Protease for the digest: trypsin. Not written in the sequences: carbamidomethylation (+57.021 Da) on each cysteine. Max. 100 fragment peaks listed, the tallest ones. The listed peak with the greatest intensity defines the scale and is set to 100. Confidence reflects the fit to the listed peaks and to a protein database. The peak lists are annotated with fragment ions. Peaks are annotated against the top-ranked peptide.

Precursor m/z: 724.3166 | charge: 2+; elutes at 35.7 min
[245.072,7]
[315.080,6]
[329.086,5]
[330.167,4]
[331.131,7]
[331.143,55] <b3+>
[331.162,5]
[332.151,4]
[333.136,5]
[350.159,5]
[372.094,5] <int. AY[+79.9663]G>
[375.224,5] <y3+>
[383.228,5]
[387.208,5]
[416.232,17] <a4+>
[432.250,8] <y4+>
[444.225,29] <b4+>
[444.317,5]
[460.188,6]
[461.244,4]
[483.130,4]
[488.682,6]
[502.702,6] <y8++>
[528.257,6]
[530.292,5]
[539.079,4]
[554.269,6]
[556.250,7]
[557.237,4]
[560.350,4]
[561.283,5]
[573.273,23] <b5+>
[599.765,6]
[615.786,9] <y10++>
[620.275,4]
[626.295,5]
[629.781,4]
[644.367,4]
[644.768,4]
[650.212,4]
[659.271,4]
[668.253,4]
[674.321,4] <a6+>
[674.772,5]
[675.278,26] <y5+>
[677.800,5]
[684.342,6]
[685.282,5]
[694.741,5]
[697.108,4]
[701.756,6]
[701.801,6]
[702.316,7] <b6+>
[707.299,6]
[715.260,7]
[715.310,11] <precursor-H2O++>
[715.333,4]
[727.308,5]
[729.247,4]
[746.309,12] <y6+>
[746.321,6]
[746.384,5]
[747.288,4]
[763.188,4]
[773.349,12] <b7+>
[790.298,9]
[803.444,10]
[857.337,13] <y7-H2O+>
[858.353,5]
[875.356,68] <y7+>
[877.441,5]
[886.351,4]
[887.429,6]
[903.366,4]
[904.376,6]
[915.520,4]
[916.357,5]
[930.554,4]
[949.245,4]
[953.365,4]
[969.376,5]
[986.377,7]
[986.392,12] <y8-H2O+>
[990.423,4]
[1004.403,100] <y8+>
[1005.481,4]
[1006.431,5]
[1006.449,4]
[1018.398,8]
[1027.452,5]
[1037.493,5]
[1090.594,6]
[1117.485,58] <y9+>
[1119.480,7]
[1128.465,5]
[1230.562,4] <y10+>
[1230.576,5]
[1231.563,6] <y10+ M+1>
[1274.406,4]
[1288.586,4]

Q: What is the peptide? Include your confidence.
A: CGLIEEAY[+79.9663]GLDK - 0.99

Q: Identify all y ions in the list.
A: y3, y4, y5, y6, y7, y8, y9 and y10.

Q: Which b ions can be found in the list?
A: b3, b4, b5, b6 and b7.

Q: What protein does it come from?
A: Importin subunit alpha-7 (KPNA6, O60684), residues 467 to 478.